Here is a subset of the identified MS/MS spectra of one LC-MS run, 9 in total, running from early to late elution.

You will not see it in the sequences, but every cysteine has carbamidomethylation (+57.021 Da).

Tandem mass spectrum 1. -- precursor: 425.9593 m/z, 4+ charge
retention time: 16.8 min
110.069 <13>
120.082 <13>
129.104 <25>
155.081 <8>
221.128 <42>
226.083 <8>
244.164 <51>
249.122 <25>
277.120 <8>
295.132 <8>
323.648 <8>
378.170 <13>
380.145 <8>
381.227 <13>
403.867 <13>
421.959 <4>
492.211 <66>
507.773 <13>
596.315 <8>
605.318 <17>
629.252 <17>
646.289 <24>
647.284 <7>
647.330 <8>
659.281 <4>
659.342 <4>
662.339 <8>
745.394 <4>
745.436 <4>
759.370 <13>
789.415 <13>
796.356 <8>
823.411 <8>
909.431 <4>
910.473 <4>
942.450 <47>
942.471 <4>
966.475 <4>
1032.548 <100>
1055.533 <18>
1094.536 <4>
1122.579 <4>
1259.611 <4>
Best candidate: TFENPGLTGHHEPHK (prob. 0.99)
Molecular formula: C75H109N23O23
Precursor error: +0.8 ppm
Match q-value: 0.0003
Protein's organism: Cicer arietinum
Order taken from the database: T1-F2, P5-G6, T8-H10, H11-E12, P13-K15
Annotation: immonium H = 110.069, immonium F = 120.082, y1-H2O+ = 129.104, int PG = 155.081, a2+ = 221.128, b2+ = 249.122, int FE = 277.120, b3+ = 378.170, y3+ = 381.227, b4+ = 492.211, y11-H2O++ = 596.315, y11++ = 605.318, b6-NH3+ = 629.252, b6+ = 646.289, y5+ = 647.330, y12++ = 662.339, b7+ = 759.370, y7-H2O+ = 823.411, y8+ = 942.450, y9+ = 1055.533, y10-H2O+ = 1094.536

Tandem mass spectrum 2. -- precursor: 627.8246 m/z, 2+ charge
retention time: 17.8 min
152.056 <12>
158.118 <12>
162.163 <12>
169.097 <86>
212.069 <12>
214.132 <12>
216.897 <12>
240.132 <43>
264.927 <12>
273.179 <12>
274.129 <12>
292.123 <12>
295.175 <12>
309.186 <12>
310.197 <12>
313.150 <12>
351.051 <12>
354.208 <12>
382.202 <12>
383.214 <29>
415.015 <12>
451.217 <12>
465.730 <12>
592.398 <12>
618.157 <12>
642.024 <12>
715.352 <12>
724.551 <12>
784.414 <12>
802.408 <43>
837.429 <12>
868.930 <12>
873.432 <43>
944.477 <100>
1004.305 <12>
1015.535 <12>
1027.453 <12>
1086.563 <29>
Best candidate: APAAAASDSIQPR (prob. 0.90)
Molecular formula: C52H87N17O19
Precursor error: -1.4 ppm
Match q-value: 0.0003
Protein's organism: Cicer arietinum
Order taken from the database: A1-P2, S7-R13
Annotation: b2+ = 169.097, b3+ = 240.132, b5+ = 382.202, y7+ = 802.408, y8+ = 873.432, y9+ = 944.477, y10+ = 1015.535, y11+ = 1086.563

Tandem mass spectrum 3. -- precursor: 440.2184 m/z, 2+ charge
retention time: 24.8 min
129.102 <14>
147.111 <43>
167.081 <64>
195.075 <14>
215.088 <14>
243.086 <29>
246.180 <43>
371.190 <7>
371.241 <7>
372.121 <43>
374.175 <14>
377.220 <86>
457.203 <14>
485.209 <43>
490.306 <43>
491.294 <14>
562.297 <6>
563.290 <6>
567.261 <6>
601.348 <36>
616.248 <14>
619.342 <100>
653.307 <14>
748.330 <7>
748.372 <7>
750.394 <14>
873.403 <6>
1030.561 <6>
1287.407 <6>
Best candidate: EMELMVK (prob. 0.99)
Molecular formula: C37H66N8O12S2
Precursor error: -2.2 ppm
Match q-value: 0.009
Protein's organism: Cicer arietinum
Order taken from the database: none
Annotation: y1-H2O+ = 129.102, y1+ = 147.111, y2+ = 246.180, b3-H2O+ = 372.121, int MEL = 374.175, y3+ = 377.220, b4-H2O+ = 485.209, y4+ = 490.306, y5-H2O+ = 601.348, b5-H2O+ = 616.248, y5+ = 619.342, y6+ = 750.394

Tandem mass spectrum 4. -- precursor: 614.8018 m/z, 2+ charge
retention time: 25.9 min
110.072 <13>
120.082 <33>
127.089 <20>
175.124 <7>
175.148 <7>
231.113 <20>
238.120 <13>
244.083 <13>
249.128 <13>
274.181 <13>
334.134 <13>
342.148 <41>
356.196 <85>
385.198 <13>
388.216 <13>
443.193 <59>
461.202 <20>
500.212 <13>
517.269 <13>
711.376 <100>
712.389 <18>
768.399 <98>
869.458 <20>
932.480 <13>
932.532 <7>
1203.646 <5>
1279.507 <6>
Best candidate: [Gln->pyro-Glu]-QTFTGPPENVR (prob. 0.90)
Molecular formula: C54H81N15O18
Precursor error: +0.5 ppm
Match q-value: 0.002
Protein's organism: Cicer arietinum
Order taken from the database: Q1-F3, E8-R11
Annotation: immonium F = 120.082, b3-H2O+ = 342.148, y6++ = 356.196, b4-H2O+ = 443.193, b4+ = 461.202, b5-H2O+ = 500.212, y4+ = 517.269, y6+ = 711.376, y7+ = 768.399, y8+ = 869.458

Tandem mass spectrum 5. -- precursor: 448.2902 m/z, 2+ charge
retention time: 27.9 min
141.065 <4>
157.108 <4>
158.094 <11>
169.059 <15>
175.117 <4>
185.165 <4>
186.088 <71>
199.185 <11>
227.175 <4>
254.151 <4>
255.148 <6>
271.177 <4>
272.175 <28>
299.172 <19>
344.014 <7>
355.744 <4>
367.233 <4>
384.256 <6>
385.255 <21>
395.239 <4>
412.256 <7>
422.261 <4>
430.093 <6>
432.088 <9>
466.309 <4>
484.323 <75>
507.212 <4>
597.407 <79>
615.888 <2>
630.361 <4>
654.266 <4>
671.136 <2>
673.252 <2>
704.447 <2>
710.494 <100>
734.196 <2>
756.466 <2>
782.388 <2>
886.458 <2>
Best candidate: GQLIVLPR (prob. 0.99)
Molecular formula: C41H74N12O10
Precursor error: +0.8 ppm
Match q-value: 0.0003
Protein's organism: Cicer arietinum
Order taken from the database: G1-Q2
Annotation: y1-H2O+ = 157.108, a2+ = 158.094, b2-NH3+ = 169.059, y1+ = 175.117, b2+ = 186.088, int LI = 227.175, y2-NH3+ = 255.148, a3+ = 271.177, y2+ = 272.175, b3+ = 299.172, y6++ = 355.744, y3+ = 385.255, b4+ = 412.256, y4+ = 484.323, y5+ = 597.407, y6+ = 710.494

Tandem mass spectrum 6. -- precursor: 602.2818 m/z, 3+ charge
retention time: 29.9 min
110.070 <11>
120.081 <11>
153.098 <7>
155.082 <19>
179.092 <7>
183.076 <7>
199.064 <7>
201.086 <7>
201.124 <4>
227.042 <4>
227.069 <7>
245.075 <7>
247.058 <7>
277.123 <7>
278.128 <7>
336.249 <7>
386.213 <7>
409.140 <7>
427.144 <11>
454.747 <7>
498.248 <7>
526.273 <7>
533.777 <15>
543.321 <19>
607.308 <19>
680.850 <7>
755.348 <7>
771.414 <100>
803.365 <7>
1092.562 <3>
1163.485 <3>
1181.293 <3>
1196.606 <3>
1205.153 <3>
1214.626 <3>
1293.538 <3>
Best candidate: EAEDFFASHPMPSIAR (prob. 0.90)
Molecular formula: C80H117N21O25S
Precursor error: -0.8 ppm
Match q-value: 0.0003
Protein's organism: Cicer arietinum
Order taken from the database: E1-A2, E3-D4, A7-S8, P10-M11, P12-R16
Annotation: immonium H = 110.070, immonium F = 120.081, b2-H2O+ = 183.076, b2+ = 201.086, int SI = 201.124, int ED = 245.075, y7++ = 386.213, b4-H2O+ = 427.144, y8++ = 454.747, y10++ = 533.777, y5+ = 543.321, y11++ = 607.308, y12++ = 680.850, y7+ = 771.414, y11-NH3+ = 1196.606

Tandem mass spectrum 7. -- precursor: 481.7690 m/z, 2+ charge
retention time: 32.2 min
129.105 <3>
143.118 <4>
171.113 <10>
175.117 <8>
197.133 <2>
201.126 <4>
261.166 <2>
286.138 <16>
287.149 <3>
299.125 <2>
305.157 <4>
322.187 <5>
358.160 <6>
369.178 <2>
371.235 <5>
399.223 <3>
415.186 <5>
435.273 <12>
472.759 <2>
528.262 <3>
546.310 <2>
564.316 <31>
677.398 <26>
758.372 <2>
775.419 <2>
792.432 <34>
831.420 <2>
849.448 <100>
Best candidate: IGDLELFR (prob. 0.99)
Molecular formula: C44H71N11O13
Precursor error: +0.2 ppm
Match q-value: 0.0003
Order taken from the database: none
Annotation: a2+ = 143.118, b2+ = 171.113, y1+ = 175.117, b3+ = 286.138, y2-NH3+ = 305.157, y2+ = 322.187, int DLE = 358.160, b4+ = 399.223, y3+ = 435.273, precursor-H2O++ = 472.759, b5+ = 528.262, y4-H2O+ = 546.310, y4+ = 564.316, y5+ = 677.398, y6+ = 792.432, y7-H2O+ = 831.420, y7+ = 849.448

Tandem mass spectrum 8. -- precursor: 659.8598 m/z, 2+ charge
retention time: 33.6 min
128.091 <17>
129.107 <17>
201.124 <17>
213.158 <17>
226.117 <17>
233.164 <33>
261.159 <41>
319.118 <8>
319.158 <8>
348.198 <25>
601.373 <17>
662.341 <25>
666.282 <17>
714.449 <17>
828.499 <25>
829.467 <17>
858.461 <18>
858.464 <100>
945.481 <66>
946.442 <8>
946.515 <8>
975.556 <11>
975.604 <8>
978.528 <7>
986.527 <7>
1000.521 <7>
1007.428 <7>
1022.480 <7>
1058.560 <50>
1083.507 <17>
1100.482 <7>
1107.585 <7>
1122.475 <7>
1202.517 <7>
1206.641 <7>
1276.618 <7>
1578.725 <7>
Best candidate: IFLSPVCDVIR (prob. 0.90)
Molecular formula: C60H99N15O16S
Precursor error: -4.9 ppm
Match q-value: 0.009
Protein's organism: Cicer arietinum
Order taken from the database: I1-F2, P5-V6, C7-R11
Annotation: a2+ = 233.164, b2+ = 261.159, y5+ = 662.341, y7+ = 858.461, y8+ = 945.481, y9+ = 1058.560

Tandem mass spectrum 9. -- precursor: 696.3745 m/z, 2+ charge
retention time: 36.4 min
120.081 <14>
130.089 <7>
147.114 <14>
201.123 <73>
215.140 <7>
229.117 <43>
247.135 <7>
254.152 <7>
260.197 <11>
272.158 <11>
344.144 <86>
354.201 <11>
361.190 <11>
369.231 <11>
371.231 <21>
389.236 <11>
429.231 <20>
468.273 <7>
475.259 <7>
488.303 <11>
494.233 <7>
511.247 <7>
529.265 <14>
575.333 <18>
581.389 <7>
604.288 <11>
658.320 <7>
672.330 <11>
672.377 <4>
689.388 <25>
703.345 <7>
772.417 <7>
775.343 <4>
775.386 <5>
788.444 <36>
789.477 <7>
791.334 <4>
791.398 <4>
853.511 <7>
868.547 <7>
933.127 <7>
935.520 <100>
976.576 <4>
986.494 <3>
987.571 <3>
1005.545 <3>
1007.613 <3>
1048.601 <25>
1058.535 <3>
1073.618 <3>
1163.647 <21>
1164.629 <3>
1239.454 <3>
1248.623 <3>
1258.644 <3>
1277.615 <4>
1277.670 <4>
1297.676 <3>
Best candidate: DLDIFVNSVEIK (prob. 0.99)
Molecular formula: C63H102N14O21
Precursor error: +0.0 ppm
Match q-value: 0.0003
Protein's organism: Cicer arietinum
Order taken from the database: D1-L2
Annotation: immonium F = 120.081, y1+ = 147.114, a2+ = 201.123, b2+ = 229.117, y2+ = 260.197, b3+ = 344.144, y3-H2O+ = 371.231, y3+ = 389.236, int SVEI = 429.231, y4+ = 488.303, y5+ = 575.333, b5+ = 604.288, y6+ = 689.388, y7+ = 788.444, y8+ = 935.520, b9-NH3+ = 986.494, y9+ = 1048.601, y10+ = 1163.647

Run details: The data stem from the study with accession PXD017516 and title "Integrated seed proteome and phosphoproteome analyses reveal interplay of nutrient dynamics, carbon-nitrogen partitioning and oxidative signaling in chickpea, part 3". Organism of origin: Cicer arietinum. Phenol extraction with methanolic ammonium acetate precipitation, TFE-based in-solution trypsin digestion, TiO2 phosphopeptide enrichment; LC-MS/MS on TripleTOF 6600. Conditions of this sample: material: seed; extract: TiO2 phosphopeptide enrichment. Cleavage enzyme: trypsin. Spectra from TripleTOF 6600.